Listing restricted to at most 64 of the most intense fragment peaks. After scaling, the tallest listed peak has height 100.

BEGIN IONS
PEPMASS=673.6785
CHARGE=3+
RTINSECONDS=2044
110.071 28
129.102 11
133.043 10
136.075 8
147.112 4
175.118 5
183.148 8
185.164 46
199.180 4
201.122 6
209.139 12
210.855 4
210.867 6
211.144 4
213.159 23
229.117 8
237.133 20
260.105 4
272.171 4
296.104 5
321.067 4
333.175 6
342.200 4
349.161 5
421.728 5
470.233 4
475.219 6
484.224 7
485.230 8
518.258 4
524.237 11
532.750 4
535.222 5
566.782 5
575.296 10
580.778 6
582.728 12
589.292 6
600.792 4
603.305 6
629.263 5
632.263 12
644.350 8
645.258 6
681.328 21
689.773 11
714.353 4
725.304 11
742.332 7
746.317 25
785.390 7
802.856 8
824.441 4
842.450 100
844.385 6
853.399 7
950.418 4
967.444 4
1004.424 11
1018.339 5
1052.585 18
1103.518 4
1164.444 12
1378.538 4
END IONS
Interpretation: HVETEEKNPLPTPQMLR 99%
Modified residues: none
Molecular formula: C87H143N25O28S
Matched intensity: 46%
Cleavages seen: 8 of 16
Observed mass: 2018.014 Da
Explained peaks:
- y1, 175.118
- y5, 644.350
- y7, 842.450
- y7^2+, 421.728
- y9, 1052.585
- b2, 237.133
- b6, 725.304
- b7, 853.399
- b8, 967.444
- b8^2+, 484.224
- b9^2+, 532.750
- b10^2+, 589.292
- y7-H2O, 824.441
- b8-NH3, 950.418
- b8-H2O^2+, 475.219
- b9-NH3^2+, 524.237
- b10-NH3^2+, 580.778
- a2, 209.139
- internal-PL-CO, 183.148
- internal-VE-CO, 201.122
- internal-PL, 211.144
- internal-VE, 229.117
- internal-QM, 260.105
- immonium H, 110.071

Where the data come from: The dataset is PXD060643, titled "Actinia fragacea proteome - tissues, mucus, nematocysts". Origin (species): Actinia fragacea. Protease used: trypsin. Mass spectrometer: Q Exactive HF. Fragmentation method: HCD.